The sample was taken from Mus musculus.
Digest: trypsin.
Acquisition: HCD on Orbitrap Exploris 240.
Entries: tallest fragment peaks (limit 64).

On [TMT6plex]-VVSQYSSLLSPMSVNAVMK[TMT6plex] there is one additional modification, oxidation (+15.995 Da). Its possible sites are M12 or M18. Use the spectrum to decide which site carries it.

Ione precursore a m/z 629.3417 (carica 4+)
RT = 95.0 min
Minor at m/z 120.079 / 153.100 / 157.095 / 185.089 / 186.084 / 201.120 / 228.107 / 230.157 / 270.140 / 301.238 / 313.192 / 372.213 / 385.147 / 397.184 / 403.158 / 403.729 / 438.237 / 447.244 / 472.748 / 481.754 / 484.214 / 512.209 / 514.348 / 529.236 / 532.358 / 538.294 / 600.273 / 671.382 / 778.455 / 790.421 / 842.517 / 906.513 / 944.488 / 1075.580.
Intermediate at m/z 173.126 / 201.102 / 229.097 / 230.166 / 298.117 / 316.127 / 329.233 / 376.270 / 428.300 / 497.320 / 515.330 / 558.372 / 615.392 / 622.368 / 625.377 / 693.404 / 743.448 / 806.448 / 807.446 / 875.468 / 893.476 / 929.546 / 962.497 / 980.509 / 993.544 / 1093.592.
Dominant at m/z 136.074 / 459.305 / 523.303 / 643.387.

Modification at M18 explains y2 at 523.303, y3 at 622.368 and y5 at 807.446; modification at M12 does not. site: M18 | peptide: [TMT6plex]-VVSQYSSLLSPMSVNAVM[Oxidation]K[TMT6plex].

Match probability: 99%
Marked peaks: y1 376.270, y2 523.303, y3 622.368, y4 693.404, y5 807.446, y6 906.513, y7 993.544, b1 329.233, b2 428.300, b3 515.330, b4 643.387, b5 806.448, b6 893.476, b7 980.509, b8 1093.592, y2-CH4SO 459.305, y3-CH4SO 558.372, y5-CH4SO 743.448, y5-NH3 790.421, y6-CH4SO 842.517, y7-CH4SO 929.546, b3-H2O 497.320, b4-H2O 625.377, b6-H2O 875.468, b7-H2O 962.497, b8-H2O 1075.580, a1 301.238, a4 615.392, a5 778.455, internal SP-CO 157.095, internal SL-CO 173.126, internal SP 185.089, internal NA 186.084, internal PM-CO 201.102, internal SL 201.120, internal PM 229.097, internal SPM-H2O 298.117, internal SPM 316.127, internal SPMS 403.158, internal PMSVN 529.236, internal PMSVNA 600.273, imm. Y 136.074, tag ion 230.166